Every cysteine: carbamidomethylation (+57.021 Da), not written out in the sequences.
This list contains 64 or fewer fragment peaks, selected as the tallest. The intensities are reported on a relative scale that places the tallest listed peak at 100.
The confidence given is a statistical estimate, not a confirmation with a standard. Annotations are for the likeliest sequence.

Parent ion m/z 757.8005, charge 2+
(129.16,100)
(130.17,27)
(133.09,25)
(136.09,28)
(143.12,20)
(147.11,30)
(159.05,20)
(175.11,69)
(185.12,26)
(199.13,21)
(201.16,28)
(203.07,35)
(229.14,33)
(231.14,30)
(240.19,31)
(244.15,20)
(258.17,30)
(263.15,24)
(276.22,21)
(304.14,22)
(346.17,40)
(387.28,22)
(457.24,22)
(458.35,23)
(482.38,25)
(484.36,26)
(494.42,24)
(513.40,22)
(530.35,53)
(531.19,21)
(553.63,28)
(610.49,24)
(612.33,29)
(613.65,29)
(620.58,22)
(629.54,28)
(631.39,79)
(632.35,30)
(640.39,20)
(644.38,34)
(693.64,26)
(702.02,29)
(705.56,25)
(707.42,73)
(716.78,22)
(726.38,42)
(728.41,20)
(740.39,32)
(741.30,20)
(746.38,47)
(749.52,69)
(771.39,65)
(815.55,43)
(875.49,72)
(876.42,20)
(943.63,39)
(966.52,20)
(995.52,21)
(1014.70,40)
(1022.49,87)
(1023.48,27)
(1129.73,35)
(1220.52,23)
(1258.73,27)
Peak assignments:
y1: 175.11
a2: 203.07
b2: 231.14
y2: 304.14
b3: 346.17
y4: 530.35
y4 isotope: 531.19
a5: 612.33
y5: 631.39
y5 isotope: 632.35
b5: 640.39
y11++: 707.42
y6-H2O: 728.41
y6: 746.38
y7: 875.49
y7 isotope: 876.42
y8: 1022.49
y8 isotope: 1023.48
Best match: TEDM[Oxidation]FEDTPEER
Estimated probability: 99%
Modified residues: oxidation on M4
Molecular formula: C61H91N15O28S
Calculated monoisotopic mass: 1513.5879 Da
Precursor mass error: -0.9 ppm
Backbone bonds with an ion: 10 of 11
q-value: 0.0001
Observed mass: 1513.586 Da
Residues whose order the peaks leave open: P9-E10

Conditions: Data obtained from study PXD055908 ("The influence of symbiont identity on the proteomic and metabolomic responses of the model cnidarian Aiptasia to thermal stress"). The sample originates from Exaiptasia diaphana. The sample: material: host tissue fraction (symbionts removed). The protease here was trypsin. Fragmentation was carried out by HCD, with Orbitrap Fusion Lumos as the instrument. Fragment tolerance: 0.5 m/z.